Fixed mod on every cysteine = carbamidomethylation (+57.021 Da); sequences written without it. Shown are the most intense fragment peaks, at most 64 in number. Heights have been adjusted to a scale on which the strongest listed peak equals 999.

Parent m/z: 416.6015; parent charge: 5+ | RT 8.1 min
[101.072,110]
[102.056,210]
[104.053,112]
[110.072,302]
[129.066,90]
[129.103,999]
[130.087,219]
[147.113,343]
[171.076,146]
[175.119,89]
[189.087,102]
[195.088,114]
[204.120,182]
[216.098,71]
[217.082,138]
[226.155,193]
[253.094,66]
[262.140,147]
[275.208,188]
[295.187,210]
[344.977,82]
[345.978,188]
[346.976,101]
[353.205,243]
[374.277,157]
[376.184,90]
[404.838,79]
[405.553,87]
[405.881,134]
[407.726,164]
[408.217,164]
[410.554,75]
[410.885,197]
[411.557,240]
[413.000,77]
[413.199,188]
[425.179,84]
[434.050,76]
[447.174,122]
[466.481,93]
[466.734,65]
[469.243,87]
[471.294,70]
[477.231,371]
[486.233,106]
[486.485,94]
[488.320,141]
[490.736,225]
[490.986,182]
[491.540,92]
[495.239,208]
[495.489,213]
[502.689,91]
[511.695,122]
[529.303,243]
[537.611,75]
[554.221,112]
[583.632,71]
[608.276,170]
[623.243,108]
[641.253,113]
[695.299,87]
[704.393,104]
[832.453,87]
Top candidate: TDDHHGTEEPKQDTNVKK
Estimated probability: 99%
Explained intensity: 51%
Cleavages seen: 11 of 17
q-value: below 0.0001
Taxon: Homo sapiens
Order not shown by the fragments: T1-D2, D3-H4, H5-E8, P10-K11
Peak assignments:
m/z 147.113: y1
m/z 275.208: y2
m/z 374.277: y3
m/z 488.320: y4
m/z 295.187: y5++
m/z 704.393: y6
m/z 832.453: y7
m/z 529.303: y9++
m/z 353.205: y9+++
m/z 537.611: y14+++
m/z 217.082: b2
m/z 447.174: b8++
m/z 511.695: b9++
m/z 129.103: y1-H2O
m/z 130.087: y1-NH3
m/z 471.294: y4-NH3
m/z 407.726: y7-H2O++
m/z 408.217: y7-NH3++
m/z 502.689: b9-H2O++
m/z 189.087: a2
m/z 413.000: precursor-H2O^5
m/z 413.199: precursor-NH3^5
m/z 425.179: int HGTE
m/z 469.243: int PKQD
m/z 101.072: immonium Q
m/z 102.056: immonium E
m/z 110.072: immonium H

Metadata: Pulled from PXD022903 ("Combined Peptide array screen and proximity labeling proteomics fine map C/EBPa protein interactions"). Sample: Homo sapiens. The sample: strain: NB4; material: cells; extract: neutravidin pulldown of biotinylated proteins; method: BioID, label-free DDA, Q Exactive HF-X. The proteins were cleaved with trypsin. Fragmentation technique: HCD.